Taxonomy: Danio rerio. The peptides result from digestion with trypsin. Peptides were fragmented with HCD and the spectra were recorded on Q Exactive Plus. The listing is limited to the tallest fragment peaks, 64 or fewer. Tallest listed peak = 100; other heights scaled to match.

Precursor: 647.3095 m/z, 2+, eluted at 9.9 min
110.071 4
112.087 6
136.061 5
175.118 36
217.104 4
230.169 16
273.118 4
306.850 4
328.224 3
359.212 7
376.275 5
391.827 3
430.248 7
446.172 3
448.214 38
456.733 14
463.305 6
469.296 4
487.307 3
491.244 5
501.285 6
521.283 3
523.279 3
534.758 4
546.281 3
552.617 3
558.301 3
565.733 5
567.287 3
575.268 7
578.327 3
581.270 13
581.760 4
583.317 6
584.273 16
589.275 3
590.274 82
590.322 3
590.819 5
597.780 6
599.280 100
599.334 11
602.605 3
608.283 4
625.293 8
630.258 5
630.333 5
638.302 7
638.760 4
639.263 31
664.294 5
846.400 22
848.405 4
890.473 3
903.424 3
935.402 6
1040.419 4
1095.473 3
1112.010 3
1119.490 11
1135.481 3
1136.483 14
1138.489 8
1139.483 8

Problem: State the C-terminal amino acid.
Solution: Arginine, R.

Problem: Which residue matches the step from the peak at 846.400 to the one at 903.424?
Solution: A gap of 57.024 fits glycine (G), residue mass 57.021.

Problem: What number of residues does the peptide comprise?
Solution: Number of residues: 10.

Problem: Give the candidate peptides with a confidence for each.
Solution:
* [+229.1629]-EAAETDGTDR [99%]

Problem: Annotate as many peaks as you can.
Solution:
| m/z | ion |
|---|---|
| 448.214 | y4 |
| 175.118 | y1 |
| 846.400 | b6 |
| 230.169 | tag ion |
| 1119.490 | b9 |
| 359.212 | b1 |
| 430.248 | b2 |
| 638.302 | parent-H2O++ |
| 935.402 | y9 |
| 501.285 | b3 |
| 112.087 | immonium R-NH3 |
| 630.333 | b4 |
| 664.294 | y6 |
| 273.118 | y2-NH3 |
| 903.424 | b7 |

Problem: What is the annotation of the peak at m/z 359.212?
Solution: The ion observed at m/z 359.212 is b1. It represents the first residue (E), charge 1+.

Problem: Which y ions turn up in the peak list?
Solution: y1, y4, y6 and y9.

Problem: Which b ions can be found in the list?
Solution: b1, b2, b3, b4, b6, b7 and b9.